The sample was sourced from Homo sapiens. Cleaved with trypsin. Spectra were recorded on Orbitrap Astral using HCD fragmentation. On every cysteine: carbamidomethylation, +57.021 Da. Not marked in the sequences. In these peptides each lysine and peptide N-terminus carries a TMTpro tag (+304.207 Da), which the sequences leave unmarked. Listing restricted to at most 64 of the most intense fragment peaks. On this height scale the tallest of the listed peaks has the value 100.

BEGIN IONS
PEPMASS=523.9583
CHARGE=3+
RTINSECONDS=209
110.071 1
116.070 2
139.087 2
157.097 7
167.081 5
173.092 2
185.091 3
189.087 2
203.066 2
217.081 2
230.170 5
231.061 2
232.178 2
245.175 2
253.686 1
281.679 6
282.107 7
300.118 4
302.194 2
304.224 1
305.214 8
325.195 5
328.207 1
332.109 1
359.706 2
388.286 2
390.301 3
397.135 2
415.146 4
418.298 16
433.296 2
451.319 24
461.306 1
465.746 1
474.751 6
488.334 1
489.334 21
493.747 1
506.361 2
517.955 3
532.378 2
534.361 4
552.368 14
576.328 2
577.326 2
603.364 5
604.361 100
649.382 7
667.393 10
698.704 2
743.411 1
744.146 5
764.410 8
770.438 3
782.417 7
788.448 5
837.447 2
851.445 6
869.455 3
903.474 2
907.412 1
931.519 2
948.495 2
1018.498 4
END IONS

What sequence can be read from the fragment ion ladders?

Precursor at m/z 523.9583 and 3+, hence neutral mass 1568.853 Da.

y series from the C-terminal end, starting value H2O + H+ (19.018):
y1 451.319: +432.301 = K(+304.21)
y2 552.368: +101.049 = T
y3 667.393: +115.025 = D
y4 782.417: +115.024 = D
y5 869.455: +87.038 = S
The gap from the last y ion to the whole peptide (MH+) is 700.41, which corresponds to an unresolved gap

b series | from N-terminus | start H+ (1.007):
b1 418.298: +417.291 = L/I with the terminal +304.21
b2 489.334: +71.036 = A
b3 604.361: +115.027 = D
b5 788.448: +184.087 = maybe P + S; order not shown
b6 903.474: +115.026 = D
b7 1018.498: +115.024 = D
Delta mass, final b ion to full peptide (MH+ minus water): 533.35 = maybe K(+304.21) + T; order not shown

The complement of y 869.455 lies 97.05 from b 604.361: P

The assignment is LADPSDDTK, and calculation gives its mass as 1568.854 Da. Caveat: nothing in these steps tells L from I.

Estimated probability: 0.99
Matched peaks:
157.097  int PS-CO
167.081  int PS-H2O
185.091  int PS
189.087  int DT-CO
203.066  int SD
217.081  int DT
231.061  int DD
282.107  int DPS-H2O
300.118  int DPS
305.214  intact tag
325.195  y_3-H2O 2+
332.109  int DDT
390.301  a_1
415.146  int DPSD
418.298  b_1
451.319  y_1
474.751  y_6-H2O 2+
489.334  b_2
517.955  precursor-H2O 3+
534.361  y_2-H2O
552.368  y_2
604.361  b_3
649.382  y_3-H2O
667.393  y_3
764.410  y_4-H2O
770.438  b_5-H2O
782.417  y_4
788.448  b_5
851.445  y_5-H2O
869.455  y_5
903.474  b_6
948.495  y_6-H2O
1018.498  b_7